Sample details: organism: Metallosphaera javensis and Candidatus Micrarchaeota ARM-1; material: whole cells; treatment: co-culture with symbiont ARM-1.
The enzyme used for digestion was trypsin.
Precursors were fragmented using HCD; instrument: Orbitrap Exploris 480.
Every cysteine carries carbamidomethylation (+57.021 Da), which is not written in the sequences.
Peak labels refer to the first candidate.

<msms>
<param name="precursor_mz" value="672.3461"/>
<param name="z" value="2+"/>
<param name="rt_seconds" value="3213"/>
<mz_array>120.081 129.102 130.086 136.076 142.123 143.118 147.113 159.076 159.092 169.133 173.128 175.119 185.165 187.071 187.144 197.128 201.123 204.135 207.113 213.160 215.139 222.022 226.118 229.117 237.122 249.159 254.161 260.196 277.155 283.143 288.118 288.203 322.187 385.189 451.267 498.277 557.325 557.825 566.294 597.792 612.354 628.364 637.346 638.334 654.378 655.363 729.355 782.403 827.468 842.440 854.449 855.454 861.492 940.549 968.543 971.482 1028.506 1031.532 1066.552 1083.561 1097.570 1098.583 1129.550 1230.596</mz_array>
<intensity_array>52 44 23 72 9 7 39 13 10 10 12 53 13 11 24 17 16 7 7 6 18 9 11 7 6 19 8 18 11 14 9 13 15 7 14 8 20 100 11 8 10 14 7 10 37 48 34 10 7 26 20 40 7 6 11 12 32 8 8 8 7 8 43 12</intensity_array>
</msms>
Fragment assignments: 175.12 (y1 +R), 451.27 (y3 +LY), 566.29 (y4 +D), 729.36 (y5 +Y), 842.44 (y6 +I), 971.48 (y7 +E), 1028.51 (y8 +G), 1129.55 (y9 +T), 1230.60 (y10 +T), 215.14 (b2 +LT), 197.13 (b2-H2O), 187.14 (a2), 288.12 (internal TGE), 136.08 (immonium Y)
Peptide: LTTGEIYDLYR (almost certain, 99%)
Modified residues: none
Formula: C61H94N14O20
Theoretical neutral mass: 1342.6769 Da
Precursor error: +0.6 ppm
Cleavages seen: 9 of 10
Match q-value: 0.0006
Neutral mass: 1342.678 Da
Residues whose order the peaks leave open: L9-Y10